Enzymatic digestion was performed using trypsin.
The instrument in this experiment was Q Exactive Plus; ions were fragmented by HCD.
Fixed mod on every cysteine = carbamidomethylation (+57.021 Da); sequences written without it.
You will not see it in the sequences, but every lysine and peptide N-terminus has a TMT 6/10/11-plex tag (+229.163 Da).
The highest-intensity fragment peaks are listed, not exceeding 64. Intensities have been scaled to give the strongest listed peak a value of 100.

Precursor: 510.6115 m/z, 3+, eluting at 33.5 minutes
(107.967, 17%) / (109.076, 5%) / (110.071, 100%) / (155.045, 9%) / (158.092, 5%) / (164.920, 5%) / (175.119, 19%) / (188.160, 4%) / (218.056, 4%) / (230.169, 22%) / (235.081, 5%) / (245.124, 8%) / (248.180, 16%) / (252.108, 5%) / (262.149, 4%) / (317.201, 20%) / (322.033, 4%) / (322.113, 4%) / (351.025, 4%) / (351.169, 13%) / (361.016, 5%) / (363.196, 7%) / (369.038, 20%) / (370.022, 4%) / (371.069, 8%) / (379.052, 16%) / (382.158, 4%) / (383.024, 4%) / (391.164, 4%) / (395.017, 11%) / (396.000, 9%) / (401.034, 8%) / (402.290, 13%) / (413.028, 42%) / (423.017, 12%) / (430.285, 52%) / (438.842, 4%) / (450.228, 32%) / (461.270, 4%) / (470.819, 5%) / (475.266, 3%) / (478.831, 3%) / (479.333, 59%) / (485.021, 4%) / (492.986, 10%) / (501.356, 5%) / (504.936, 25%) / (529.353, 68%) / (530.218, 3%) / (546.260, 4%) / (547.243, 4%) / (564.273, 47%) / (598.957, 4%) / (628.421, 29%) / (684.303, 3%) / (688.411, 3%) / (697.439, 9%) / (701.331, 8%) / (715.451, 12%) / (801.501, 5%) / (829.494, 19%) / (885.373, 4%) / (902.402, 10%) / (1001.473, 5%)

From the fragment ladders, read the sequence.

Taking the precursor at m/z 510.6115 with its charge of 3+, we get a neutral mass of 1528.813 Da.

y series, reading in from the C-terminus, initial value water plus a proton (19.018):
y1 175.119: +156.101 = R
y2 262.149: +87.030 = S
y3 363.196: +101.047 = T
y4 450.228: +87.032 = S
y5 564.273: +114.045 = N
y6 701.331: +137.058 = H
y8 902.402: +201.071 = a gap that may be N + S (this step gives no order)
y9 1001.473: +99.071 = V
From the final y ion to the full peptide (MH+): 528.35 = an unresolved gap

b-ion ladder, read starting at the N-terminus, from a single proton (1.007):
b1 317.201: +316.194 = S with the terminal +229.16
b2 430.285: +113.084 = L/I
b3 529.353: +99.068 = V
b4 628.421: +99.068 = V
b5 715.451: +87.030 = S
b6 829.494: +114.043 = N

Assigned peptide SLVVSNHNSTSR, theoretical mass 1528.816 Da. Note that the steps do not separate L from I.

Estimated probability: 99%
Peaks accounted for: {"175.119": "y1", "262.149": "y2", "363.196": "y3", "450.228": "y4", "564.273": "y5", "701.331": "y6", "351.169": "y6 2+", "902.402": "y8", "1001.473": "y9", "317.201": "b1", "430.285": "b2", "529.353": "b3", "628.421": "b4", "715.451": "b5", "829.494": "b6", "158.092": "y1-NH3", "245.124": "y2-NH3", "546.260": "y5-H2O", "547.243": "y5-NH3", "684.303": "y6-NH3", "885.373": "y8-NH3", "697.439": "b5-H2O", "475.266": "b7-NH3 2+", "402.290": "a2", "501.356": "a3", "801.501": "a6", "504.936": "p-NH3 3+", "252.108": "int(NH)", "110.071": "imm. H", "230.169": "tag ion"}